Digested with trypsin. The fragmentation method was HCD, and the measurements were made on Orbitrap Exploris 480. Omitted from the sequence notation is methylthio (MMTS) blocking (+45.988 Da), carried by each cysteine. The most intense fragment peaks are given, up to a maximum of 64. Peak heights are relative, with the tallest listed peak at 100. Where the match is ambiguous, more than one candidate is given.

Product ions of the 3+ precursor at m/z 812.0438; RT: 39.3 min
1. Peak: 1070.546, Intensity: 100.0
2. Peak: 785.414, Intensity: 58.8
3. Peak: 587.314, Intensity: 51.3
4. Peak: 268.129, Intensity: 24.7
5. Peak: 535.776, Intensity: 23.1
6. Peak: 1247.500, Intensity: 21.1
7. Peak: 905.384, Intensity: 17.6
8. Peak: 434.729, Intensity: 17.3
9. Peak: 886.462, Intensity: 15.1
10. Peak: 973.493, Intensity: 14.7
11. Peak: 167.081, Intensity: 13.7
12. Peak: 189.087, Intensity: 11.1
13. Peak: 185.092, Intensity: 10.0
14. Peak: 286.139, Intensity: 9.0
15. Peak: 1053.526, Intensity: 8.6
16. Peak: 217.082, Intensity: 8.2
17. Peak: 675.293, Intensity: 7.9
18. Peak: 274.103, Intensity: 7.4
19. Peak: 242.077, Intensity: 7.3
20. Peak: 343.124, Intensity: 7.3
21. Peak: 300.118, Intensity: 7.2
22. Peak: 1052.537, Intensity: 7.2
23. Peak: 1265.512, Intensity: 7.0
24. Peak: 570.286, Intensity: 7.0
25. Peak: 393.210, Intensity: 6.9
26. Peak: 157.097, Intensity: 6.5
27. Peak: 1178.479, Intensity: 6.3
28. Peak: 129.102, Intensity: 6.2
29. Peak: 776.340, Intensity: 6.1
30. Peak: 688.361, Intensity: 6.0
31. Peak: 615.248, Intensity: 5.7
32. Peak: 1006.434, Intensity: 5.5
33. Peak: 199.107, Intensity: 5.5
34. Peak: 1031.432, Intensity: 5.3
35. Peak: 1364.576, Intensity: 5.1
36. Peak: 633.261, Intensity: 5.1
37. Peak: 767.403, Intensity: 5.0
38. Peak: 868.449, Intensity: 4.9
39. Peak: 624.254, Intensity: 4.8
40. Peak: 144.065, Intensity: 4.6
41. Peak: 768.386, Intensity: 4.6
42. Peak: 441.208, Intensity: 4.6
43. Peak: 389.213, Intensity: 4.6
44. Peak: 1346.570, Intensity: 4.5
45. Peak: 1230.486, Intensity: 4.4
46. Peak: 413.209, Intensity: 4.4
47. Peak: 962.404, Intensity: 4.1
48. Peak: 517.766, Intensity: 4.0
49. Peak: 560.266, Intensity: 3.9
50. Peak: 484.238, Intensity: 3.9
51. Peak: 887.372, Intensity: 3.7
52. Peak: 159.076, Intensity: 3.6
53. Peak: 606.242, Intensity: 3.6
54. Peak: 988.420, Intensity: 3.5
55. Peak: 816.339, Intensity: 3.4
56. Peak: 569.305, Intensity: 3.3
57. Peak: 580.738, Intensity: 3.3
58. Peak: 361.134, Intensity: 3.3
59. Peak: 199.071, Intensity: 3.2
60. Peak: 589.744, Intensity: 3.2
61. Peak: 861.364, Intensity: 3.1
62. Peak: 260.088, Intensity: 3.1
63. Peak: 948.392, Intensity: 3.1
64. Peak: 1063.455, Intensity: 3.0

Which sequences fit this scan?
1. DTTNKDTETGDSVPSTPTPTNQK	0.99

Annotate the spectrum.
129.102  y1-H2O
157.097  internal PS-CO
159.076  internal TG
167.081  internal PS-H2O
185.092  internal PS
189.087  a2
199.071  b2-H2O
199.107  internal TP
217.082  b2
242.077  internal GDS-H2O
260.088  internal GDS
268.129  internal PST-H2O
274.103  internal TGD
286.139  internal PST
300.118  b3-H2O
361.134  internal TGDS
389.213  y3
393.210  y7²⁺
434.729  y8-H2O²⁺
441.208  internal PTNQ
484.238  internal PSTPT
535.776  y10²⁺
560.266  b5
569.305  y5-H2O
570.286  y5-NH3
580.738  b11-H2O²⁺
587.314  y5
589.744  b11²⁺
624.254  b12-H2O²⁺
633.261  b12²⁺
675.293  b6
688.361  y6
767.403  y7-H2O
768.386  y7-NH3
776.340  b7
785.414  y7
868.449  y8-H2O
886.462  y8
887.372  b8-H2O
905.384  b8
973.493  y9
988.420  b9-H2O
1006.434  b9
1052.537  y10-H2O
1053.526  y10-NH3
1063.455  b10
1070.546  y10
1178.479  b11
1247.500  b12-H2O
1265.512  b12
1346.570  b13-H2O
1364.576  b13

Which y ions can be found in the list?
y3, y5, y6, y7, y8, y9 and y10.

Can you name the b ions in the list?
b2, b5, b6, b7, b8, b9, b10, b11, b12 and b13.

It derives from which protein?
Uncharacterized protein (AXG93_1823s1020, A0A176VWK6), residues 920 to 942.